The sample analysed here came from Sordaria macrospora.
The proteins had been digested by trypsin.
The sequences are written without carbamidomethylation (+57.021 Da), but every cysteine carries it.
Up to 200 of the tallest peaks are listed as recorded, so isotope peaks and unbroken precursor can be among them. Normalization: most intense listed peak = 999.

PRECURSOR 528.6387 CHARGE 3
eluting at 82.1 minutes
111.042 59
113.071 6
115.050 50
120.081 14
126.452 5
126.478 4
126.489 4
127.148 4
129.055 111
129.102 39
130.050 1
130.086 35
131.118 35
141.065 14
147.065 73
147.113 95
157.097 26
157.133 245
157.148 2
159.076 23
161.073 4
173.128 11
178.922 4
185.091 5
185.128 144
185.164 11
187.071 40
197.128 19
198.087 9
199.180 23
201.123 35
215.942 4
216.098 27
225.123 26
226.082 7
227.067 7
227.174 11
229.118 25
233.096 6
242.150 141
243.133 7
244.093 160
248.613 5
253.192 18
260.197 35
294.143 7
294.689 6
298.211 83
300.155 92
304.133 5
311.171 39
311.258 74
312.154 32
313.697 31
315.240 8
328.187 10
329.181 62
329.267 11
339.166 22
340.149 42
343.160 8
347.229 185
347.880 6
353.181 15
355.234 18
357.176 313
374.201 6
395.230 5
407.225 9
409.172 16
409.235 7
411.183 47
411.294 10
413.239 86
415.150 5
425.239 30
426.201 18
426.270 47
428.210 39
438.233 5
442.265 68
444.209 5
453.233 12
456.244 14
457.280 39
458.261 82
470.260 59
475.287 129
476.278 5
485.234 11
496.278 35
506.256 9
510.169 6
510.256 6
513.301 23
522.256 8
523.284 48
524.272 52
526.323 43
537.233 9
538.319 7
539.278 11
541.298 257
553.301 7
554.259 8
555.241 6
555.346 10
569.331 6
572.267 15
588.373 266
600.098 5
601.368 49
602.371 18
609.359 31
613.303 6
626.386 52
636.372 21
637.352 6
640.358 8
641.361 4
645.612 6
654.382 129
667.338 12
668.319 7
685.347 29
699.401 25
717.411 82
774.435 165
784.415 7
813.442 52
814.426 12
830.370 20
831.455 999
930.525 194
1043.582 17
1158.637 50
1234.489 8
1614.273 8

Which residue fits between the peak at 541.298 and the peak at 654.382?
With a residue mass of 113.084, leucine or isoleucine (L/I) matches the gap of 113.084.

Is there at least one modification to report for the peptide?
No, there is none to report.

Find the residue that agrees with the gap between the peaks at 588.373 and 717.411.
They sit 129.038 apart, and that matches glutamate (E) (residue mass 129.043).

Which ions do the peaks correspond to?
y_1 = 147.113, y_2 = 260.197, y_3 = 347.229, y_4 = 475.287, y_5 = 588.373, y_5^2 = 294.689, y_6 = 717.411, y_7 = 774.435, y_8 = 831.455, y_9 = 930.525, y_11 = 1158.637, b_2 = 185.128, b_3 = 298.211, b_4 = 426.270, b_5 = 541.298, b_6 = 654.382, y_1-18 = 129.102, y_1-17 = 130.086, y_4-18 = 457.280, y_4-17 = 458.261, y_6-18 = 699.401, y_8-18 = 813.442, y_8-17 = 814.426, y_8-18^2 = 407.225, y_10-18^2 = 513.301, b_5-18 = 523.284, b_5-17 = 524.272, b_6-18 = 636.372, b_6-17 = 637.352, a_2 = 157.133, a_6 = 626.386, int(GG) = 115.050, int(VG) = 157.097, int(GE-28) = 159.076, int(SL-28) = 173.128, int(GE) = 187.071, int(QS-18) = 198.087, int(LL-28) = 199.180, int(SL) = 201.123, int(QS) = 216.098, int(EL-18) = 225.123, int(LL) = 227.174, int(DI) = 229.118, int(LQ) = 242.150, int(EL) = 243.133, int(QD) = 244.093, int(GEL) = 300.155, int(LQS-18) = 311.171, int(DIV) = 328.187, int(LQS) = 329.181, int(VGGE) = 343.160, int(LLQ) = 355.234, int(LQD) = 357.176, int(GELQ) = 428.210, int(LQSL) = 442.265, int(QDIV) = 456.244, int(LLQD) = 470.260

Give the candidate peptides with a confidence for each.
ALLQDIVGGELQSLK 0.99

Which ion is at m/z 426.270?
m/z 426.270: b_4, the first 4 residues (ALLQ), charge 1+.

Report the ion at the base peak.
mz=831.455; ion=y_8; description=the last 8 residues (GGELQSLK), charge 1+

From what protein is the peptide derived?
tyrosinase (SMACR_01459, A0A8S8ZTB1), residues 655 to 669.